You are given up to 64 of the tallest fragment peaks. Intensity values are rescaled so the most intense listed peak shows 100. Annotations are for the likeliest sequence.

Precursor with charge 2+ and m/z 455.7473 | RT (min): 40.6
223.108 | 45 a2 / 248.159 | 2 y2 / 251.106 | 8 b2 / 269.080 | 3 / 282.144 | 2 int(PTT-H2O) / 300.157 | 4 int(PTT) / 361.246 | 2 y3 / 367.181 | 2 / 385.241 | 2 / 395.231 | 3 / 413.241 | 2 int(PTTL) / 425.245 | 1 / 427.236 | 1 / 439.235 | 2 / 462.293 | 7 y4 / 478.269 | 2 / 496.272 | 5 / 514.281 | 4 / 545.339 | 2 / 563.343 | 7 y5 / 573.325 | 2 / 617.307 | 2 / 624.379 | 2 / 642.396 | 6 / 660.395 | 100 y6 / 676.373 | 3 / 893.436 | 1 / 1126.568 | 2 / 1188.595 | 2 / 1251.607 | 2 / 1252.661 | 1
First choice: SYPTTLTK, 99%
Mods: none
Mass error: -0.8 ppm
Intensity explained: 78%
Bond coverage: 5 of 7
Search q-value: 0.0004

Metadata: The analysed material came from Xenopus laevis. The sample: material: chromatin immunoprecipitate from sperm nuclei replicated in egg extract; extract: formaldehyde cross-linked chromatin immunoprecipitation, in-gel tryptic digest. The proteins underwent trypsin digestion. Instrument: TripleTOF 4600.